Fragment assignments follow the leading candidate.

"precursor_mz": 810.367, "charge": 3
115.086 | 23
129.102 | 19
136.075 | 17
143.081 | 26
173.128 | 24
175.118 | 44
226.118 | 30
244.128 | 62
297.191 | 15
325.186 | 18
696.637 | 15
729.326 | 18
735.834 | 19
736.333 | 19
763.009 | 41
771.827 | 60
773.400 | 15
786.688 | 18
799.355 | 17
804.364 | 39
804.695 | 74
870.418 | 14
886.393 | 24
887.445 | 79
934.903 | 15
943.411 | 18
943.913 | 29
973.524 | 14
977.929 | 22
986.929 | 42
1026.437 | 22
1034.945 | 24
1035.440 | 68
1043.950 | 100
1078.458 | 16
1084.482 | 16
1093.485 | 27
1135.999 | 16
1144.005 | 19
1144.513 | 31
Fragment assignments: 175.118: y1 +R | 773.400: y7 | 887.445: y8 +N | 886.393: y17²⁺ | 943.411: y18²⁺ +N | 986.929: y19²⁺ +S | 1043.950: y20²⁺ +N | 1093.485: y21²⁺ +V | 729.326: y21³⁺ | 1144.005: y22²⁺ +T | 763.009: y22³⁺ | 786.688: y23³⁺ +A | 143.081: b2 +AA | 244.128: b3 +T | 870.418: y8-NH3 | 934.903: y18-NH3²⁺ | 977.929: y19-H2O²⁺ | 1034.945: y20-H2O²⁺ | 1035.440: y20-NH3²⁺ | 1084.482: y21-H2O²⁺ | 226.118: b3-H2O | 325.186: b4-H2O | 115.086: a2 | 804.364: precursor-H2O³⁺ | 804.695: precursor-NH3³⁺ | 136.075: Y immonium | 943.913: y18²⁺ 13C | 1144.513: y22²⁺ 13C
Assignment: AATVNSNGVAGGNLYDNANWAGVR, carrying a calcium ion in place of two protons (+37.947 Da) at an undetermined site
Posterior probability: 40%

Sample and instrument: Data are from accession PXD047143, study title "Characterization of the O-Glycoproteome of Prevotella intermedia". Derived from Prevotella intermedia ATCC 25611 = DSM 20706. Conditions of this sample: strain: ATCC 25611. Digest: trypsin. Spectra were acquired on Orbitrap Fusion Lumos.